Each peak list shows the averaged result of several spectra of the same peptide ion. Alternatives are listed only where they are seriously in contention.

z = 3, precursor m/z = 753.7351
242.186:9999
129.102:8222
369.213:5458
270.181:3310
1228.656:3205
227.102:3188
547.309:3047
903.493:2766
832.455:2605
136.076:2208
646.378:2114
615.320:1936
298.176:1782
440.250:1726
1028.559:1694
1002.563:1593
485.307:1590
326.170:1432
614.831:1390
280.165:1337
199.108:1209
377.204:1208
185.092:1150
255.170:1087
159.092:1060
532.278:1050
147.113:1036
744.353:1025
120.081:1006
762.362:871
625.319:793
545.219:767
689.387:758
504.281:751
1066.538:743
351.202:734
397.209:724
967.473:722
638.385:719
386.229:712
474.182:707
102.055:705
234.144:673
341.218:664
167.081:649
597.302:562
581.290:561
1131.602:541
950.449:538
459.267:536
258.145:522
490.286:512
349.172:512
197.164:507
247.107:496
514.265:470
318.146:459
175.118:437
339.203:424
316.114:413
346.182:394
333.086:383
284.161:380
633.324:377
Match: [Carbamidomethyl]-VIPSIAYTEPEVAWVGLTEK (prob. 99%)
PTMs: carbamidomethylation on the N-terminus | Elemental formula: C105H163N23O32 | Calculated mass: 2258.1835 Da | Intensity explained: 71% | Bonds covered: 12 of 19 | Order not fixed by the main ion series: V1-I2, P3-A6, Y7-E9, T18-E19
Matched peaks: y1 at 147.113, y3 at 377.204, y4 at 490.286, y5 at 547.309, y6 at 646.378, y7 at 832.455, y8 at 903.493, y9 at 1002.563, y10 at 1131.602, y11 at 1228.656, y11++ at 614.831, b2 at 270.181, b6 at 638.385, y2-H2O at 258.145, a1 at 129.102, a2 at 242.186, int(PS-H2O) at 167.081, int(PS) at 185.092, int(EP-CO) at 199.108, int(EP) at 227.102, int(IPS-H2O) at 280.165, int(IPS) at 298.176, int(PEV) at 326.170, int(PSIA) at 369.213, int(PEVA) at 397.209, int(PSIAY) at 532.278, int(PSIAYT) at 633.324, E immonium at 102.055, Y immonium at 136.076, W immonium at 159.092

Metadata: Organism: Escherichia coli. How were the ions fragmented? By HCD.